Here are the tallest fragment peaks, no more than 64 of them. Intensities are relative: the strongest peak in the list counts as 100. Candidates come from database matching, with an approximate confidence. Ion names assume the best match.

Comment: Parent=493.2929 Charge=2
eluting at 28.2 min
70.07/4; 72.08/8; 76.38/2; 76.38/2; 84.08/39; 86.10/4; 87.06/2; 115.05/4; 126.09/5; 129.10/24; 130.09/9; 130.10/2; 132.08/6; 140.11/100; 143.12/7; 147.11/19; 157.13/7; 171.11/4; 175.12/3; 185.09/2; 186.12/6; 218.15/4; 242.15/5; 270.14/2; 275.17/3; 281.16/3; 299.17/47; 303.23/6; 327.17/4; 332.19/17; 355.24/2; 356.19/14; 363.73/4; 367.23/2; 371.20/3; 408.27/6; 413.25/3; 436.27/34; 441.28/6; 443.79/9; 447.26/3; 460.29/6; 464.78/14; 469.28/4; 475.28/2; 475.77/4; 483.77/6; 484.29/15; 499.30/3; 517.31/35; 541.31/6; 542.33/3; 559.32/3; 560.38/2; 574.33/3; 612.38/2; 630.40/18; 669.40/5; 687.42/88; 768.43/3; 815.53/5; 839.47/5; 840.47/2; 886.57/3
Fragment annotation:
imm. K-NH3: 84.08
imm. L/I: 86.10
a2: 87.06
b2: 115.05
y1-H2O: 129.10
y1-NH3: 130.09
GL-CO internal: 143.12
y1: 147.11
GL internal: 171.11
GK internal: 186.12
y2: 218.15
GK[Propionyl] internal: 242.15
y3: 275.17
b3-H2O: 281.16
b3: 299.17
y4: 332.19
K[Propionyl]GL internal: 355.24
b4: 356.19
y9²⁺: 436.27
a5: 441.28
y5: 460.29
y10²⁺: 464.78
b5: 469.28
p-H2O²⁺: 484.29
y6: 517.31
y7: 630.40
y8: 687.42
b9: 768.43
b10: 839.47
Top hit: GGK[Propionyl]GLGKGGAK 90%
Mods: propionylation on K3 | Precursor mass error: -0.4 ppm | Matched intensity: 65% | Protein's organism: Homo sapiens | Order not fixed by the main ion series: none

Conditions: Biological source: Homo sapiens. The sample: strain: U2OS; material: cells (histone gel bands from total extract). Digested with trypsin. The peptide ions were fragmented by HCD; the mass spectrometer was Q Exactive HF.